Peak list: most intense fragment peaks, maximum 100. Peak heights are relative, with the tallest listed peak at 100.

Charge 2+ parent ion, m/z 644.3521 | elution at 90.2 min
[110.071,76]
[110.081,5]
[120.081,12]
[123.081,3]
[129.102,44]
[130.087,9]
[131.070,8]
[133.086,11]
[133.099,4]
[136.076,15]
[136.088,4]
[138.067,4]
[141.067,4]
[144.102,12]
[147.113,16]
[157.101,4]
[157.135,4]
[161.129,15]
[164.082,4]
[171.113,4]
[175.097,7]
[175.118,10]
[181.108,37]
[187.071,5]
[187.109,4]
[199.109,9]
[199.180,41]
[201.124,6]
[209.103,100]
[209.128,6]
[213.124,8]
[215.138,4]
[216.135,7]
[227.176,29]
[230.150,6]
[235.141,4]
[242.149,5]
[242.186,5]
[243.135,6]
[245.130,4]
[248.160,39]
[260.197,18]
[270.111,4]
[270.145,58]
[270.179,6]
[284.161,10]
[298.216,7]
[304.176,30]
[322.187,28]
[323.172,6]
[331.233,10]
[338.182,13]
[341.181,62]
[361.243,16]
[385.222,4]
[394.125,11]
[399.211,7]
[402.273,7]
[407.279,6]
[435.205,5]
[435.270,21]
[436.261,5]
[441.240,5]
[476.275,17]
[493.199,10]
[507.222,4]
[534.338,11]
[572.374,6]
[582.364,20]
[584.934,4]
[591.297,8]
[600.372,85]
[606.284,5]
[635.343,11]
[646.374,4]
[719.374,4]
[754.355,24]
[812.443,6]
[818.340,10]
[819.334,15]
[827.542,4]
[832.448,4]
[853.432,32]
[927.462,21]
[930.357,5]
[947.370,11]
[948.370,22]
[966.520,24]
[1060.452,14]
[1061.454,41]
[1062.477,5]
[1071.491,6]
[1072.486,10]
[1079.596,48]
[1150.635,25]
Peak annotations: nothing assigned
Putative IDs: unknown
Measured neutral mass: 1286.690 Da

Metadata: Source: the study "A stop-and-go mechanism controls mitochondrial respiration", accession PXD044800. The sample was taken from Saccharomyces cerevisiae. The sample: material: mitochondria. The protease here was trypsin. Spectrometer: Orbitrap Exploris 480.